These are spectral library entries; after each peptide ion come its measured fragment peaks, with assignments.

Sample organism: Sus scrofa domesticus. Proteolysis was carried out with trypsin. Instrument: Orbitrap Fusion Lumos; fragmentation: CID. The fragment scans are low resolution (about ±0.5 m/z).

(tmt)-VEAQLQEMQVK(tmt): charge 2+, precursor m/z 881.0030
mz[1606.7] = 141
mz[1605.8] = 140
mz[1604.7] = 191
mz[1603.7] = 341
mz[1602.7] = 263
mz[1432.6] = 422 (y10)
mz[1385.6] = 378 (b10)
mz[1317.6] = 162
mz[1303.6] = 345 (y9)
mz[1286.6] = 407 (b9)
mz[1242.6] = 198
mz[1232.6] = 241 (y8)
mz[1177.3] = 735
mz[1158.5] = 202 (b8)
mz[1141.4] = 192 (b8-H2O isotope)
mz[1140.5] = 217 (b8-H2O)
mz[1119.9] = 179
mz[1104.6] = 411 (y7)
mz[1101.6] = 150
mz[1080.3] = 1000
mz[1027.5] = 395 (b7)
mz[991.5] = 338 (y6)
mz[974.4] = 234 (y6-NH3)
mz[960.2] = 321
mz[959.4] = 706
mz[941.2] = 194
mz[924.5] = 151
mz[902.5] = 149
mz[898.3] = 194 (b6)
mz[872.0] = 451 (parent-H2O(2+))
mz[867.7] = 140
mz[865.0] = 142
mz[863.4] = 659 (y5)
mz[861.2] = 174
mz[859.7] = 244
mz[858.7] = 361
mz[854.0] = 211
mz[851.5] = 208
mz[850.5] = 227
mz[848.9] = 397
mz[847.9] = 173
mz[845.1] = 213
mz[841.9] = 625
mz[841.3] = 549
mz[840.1] = 246
mz[837.3] = 154
mz[836.2] = 291
mz[826.7] = 153
mz[815.2] = 140
mz[789.4] = 265
mz[770.3] = 312 (b5)
mz[734.3] = 406 (y4)
mz[723.9] = 176
mz[701.4] = 548
mz[669.3] = 174
mz[662.2] = 187
mz[657.2] = 389 (b4)
mz[608.7] = 140
mz[529.1] = 246 (b3)
mz[482.2] = 562
mz[475.3] = 192 (y2)
mz[458.1] = 299 (b2)
mz[376.2] = 406 (y1)
mz[329.2] = 157 (b1)
Certainty: very high

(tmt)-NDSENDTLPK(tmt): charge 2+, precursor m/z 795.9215
mz[1436.6] = 124
mz[1435.5] = 140
mz[1434.6] = 125
mz[1433.6] = 283
mz[1432.6] = 218
mz[1416.6] = 50
mz[1415.6] = 48
mz[1361.6] = 107
mz[1247.6] = 57 (y9)
mz[1233.5] = 54
mz[1232.5] = 87
mz[1215.5] = 51 (b9)
mz[1132.5] = 370 (y8)
mz[1118.5] = 661 (b8)
mz[1117.4] = 48
mz[1100.4] = 225 (b8-H2O)
mz[1090.4] = 83 (a8)
mz[1086.5] = 72
mz[1074.4] = 75
mz[1005.4] = 260 (b7)
mz[987.4] = 58 (b7-H2O)
mz[961.4] = 57
mz[918.3] = 66
mz[916.4] = 147 (y6)
mz[904.3] = 939 (b6)
mz[887.4] = 49 (b6-NH3)
mz[788.4] = 214
mz[787.0] = 497 (parent-H2O(2+))
mz[784.1] = 72
mz[782.7] = 57
mz[780.3] = 67
mz[778.8] = 59
mz[778.0] = 95
mz[776.5] = 46
mz[775.4] = 74
mz[774.2] = 107
mz[773.6] = 130
mz[772.8] = 512
mz[770.5] = 49
mz[769.0] = 145
mz[766.8] = 75
mz[765.1] = 63
mz[763.8] = 392
mz[762.7] = 60
mz[755.3] = 51
mz[750.5] = 71
mz[745.6] = 64
mz[740.6] = 125
mz[737.7] = 54
mz[730.8] = 56
mz[717.3] = 80
mz[714.7] = 52
mz[688.6] = 56
mz[687.3] = 528 (y4)
mz[675.1] = 156 (b4)
mz[673.2] = 65
mz[586.4] = 112 (y3)
mz[546.2] = 53 (b3)
mz[487.3] = 51
mz[474.4] = 64 (y2 isotope)
mz[473.3] = 1000 (y2)
mz[459.2] = 312 (b2)
mz[376.2] = 129 (y1)
mz[230.1] = 63
Certainty: very high

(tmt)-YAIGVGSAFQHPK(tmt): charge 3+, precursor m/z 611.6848
mz[1224.5] = 89 (b10 isotope)
mz[1223.6] = 241 (b10)
mz[1095.5] = 76 (b9)
mz[1067.5] = 32
mz[1065.6] = 42
mz[1064.5] = 47
mz[949.4] = 51 (b8 isotope)
mz[948.4] = 146 (b8)
mz[877.4] = 56 (b7)
mz[859.4] = 40 (b7-H2O)
mz[839.3] = 41
mz[838.2] = 121
mz[794.1] = 33
mz[790.5] = 34 (b6)
mz[738.1] = 33
mz[737.0] = 34
mz[733.3] = 122 (b5)
mz[728.1] = 31
mz[721.0] = 88 (y12(2+))
mz[719.7] = 31
mz[681.0] = 455 (b11(2+))
mz[666.9] = 207
mz[658.9] = 125
mz[636.2] = 39
mz[634.3] = 54 (b4)
mz[606.4] = 38
mz[605.6] = 77
mz[602.6] = 115
mz[600.3] = 71 (y9(2+))
mz[599.4] = 57
mz[595.7] = 57
mz[594.8] = 41
mz[593.4] = 53
mz[592.4] = 104 (y3-H2O)
mz[590.6] = 64
mz[589.5] = 56
mz[588.5] = 103
mz[587.4] = 45
mz[579.3] = 64
mz[578.4] = 40 (b3 isotope)
mz[577.3] = 92 (b3)
mz[576.1] = 40
mz[574.2] = 47
mz[564.2] = 31
mz[559.2] = 38
mz[550.8] = 64 (y8(2+))
mz[548.3] = 60 (b9(2+))
mz[545.3] = 36
mz[544.3] = 72
mz[478.6] = 46 (y6(2+))
mz[474.2] = 185 (y2 isotope)
mz[473.2] = 1000 (y2)
mz[472.1] = 43
mz[465.6] = 149 (b8-H2O(2+))
mz[443.2] = 45 (y5(2+))
mz[430.1] = 69
mz[425.2] = 31
mz[395.8] = 46 (b6(2+))
mz[376.2] = 199 (y1)
mz[367.2] = 40
mz[361.2] = 32
mz[305.7] = 78 (y3(2+))
mz[287.9] = 45
mz[230.2] = 58
Certainty: very high

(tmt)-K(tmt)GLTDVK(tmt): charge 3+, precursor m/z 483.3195
mz[973.4] = 38 (b5)
mz[882.4] = 51
mz[816.4] = 55
mz[815.3] = 39
mz[809.3] = 35
mz[808.2] = 46
mz[807.4] = 41
mz[692.2] = 51 (y4 isotope)
mz[691.3] = 105 (y4)
mz[656.2] = 561
mz[647.4] = 546
mz[646.5] = 760
mz[645.6] = 1000
mz[638.0] = 53
mz[636.6] = 62
mz[609.9] = 146
mz[592.2] = 54
mz[591.1] = 77
mz[590.1] = 97 (y3)
mz[589.2] = 90
mz[588.1] = 80
mz[587.1] = 47
mz[572.3] = 42 (y3-H2O)
mz[567.1] = 182
mz[560.5] = 58
mz[545.8] = 106
mz[541.2] = 317
mz[536.8] = 94 (b6(2+))
mz[510.2] = 76
mz[487.4] = 150 (b5(2+))
mz[477.1] = 344
mz[475.2] = 335 (y2)
mz[474.2] = 247
mz[472.9] = 83
mz[471.4] = 115
mz[468.5] = 351
mz[466.6] = 51
mz[465.1] = 167
mz[454.6] = 441
mz[452.5] = 102
mz[451.2] = 186
mz[447.6] = 39
mz[439.1] = 67
mz[438.2] = 44
mz[432.5] = 35
mz[430.0] = 261 (b4(2+))
mz[416.0] = 74
mz[407.7] = 45
mz[398.0] = 49
mz[397.1] = 851
mz[388.1] = 64
mz[379.2] = 293 (b3(2+))
mz[378.1] = 67
mz[377.1] = 81
mz[376.2] = 161 (y1)
mz[365.3] = 190
mz[354.9] = 39
mz[329.2] = 50
mz[322.6] = 56
mz[317.1] = 74
mz[294.2] = 58 (b1(2+))
mz[284.0] = 122
mz[280.2] = 39
mz[230.2] = 152
Certainty: very high